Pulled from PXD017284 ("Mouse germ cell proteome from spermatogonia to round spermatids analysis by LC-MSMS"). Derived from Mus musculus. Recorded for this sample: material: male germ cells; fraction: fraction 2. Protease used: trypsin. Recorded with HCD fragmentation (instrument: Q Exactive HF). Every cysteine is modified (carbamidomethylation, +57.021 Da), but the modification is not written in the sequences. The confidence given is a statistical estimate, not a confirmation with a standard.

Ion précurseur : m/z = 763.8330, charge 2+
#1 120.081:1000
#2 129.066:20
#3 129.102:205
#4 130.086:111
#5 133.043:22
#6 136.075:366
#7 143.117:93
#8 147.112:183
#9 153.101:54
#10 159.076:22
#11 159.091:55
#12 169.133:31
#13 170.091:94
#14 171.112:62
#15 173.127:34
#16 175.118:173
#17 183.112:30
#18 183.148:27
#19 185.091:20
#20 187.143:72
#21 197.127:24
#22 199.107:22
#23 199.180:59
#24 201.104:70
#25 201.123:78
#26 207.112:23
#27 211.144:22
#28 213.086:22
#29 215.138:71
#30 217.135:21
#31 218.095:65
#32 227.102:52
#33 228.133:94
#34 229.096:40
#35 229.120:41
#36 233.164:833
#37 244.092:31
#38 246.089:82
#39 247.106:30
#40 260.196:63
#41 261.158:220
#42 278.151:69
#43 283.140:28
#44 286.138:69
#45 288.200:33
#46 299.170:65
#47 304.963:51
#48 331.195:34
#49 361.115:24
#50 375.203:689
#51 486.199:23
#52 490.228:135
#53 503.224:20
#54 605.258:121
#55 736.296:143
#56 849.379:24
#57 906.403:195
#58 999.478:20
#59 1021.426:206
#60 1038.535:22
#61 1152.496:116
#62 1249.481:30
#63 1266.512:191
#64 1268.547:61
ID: FINMN[+0.9840]GLMDDPMK
Conf.: 99%
Close rivals: none
Mods: deamidation on N5; Monoisotopic mass: 1525.6615 Da; Matched intensity: 70%; Bond coverage: 10 of 12; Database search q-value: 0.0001; Protein match: Nuclear receptor corepressor 2 (Ncor2, Q9WU42); Protein positions: 409-421; Observed mass: 1525.651 Da; Residues whose order the peaks leave open: F1-I2, D10-P11
Assignments: y1 (147.112) | y2 (278.151) | y4 (490.228) | y5 (605.258) | y6 (736.296) | y7 (849.379) | y8 (906.403) | y9 (1021.426) | y11 (1266.512) | b2 (261.158) | b3 (375.203) | y1-H2O (129.102) | y1-NH3 (130.086) | y11-NH3 (1249.481) | a2 (233.164) | internal-GL-CO (143.117) | internal-GL (171.112) | internal-DP-CO (185.091) | internal-DP (213.086) | internal-NM-CO (218.095) | internal-IN (228.133) | internal-NM (246.089) | internal-N[+0.9840]GL (286.138) | internal-NMN[+0.9840] (361.115) | imm F (120.081)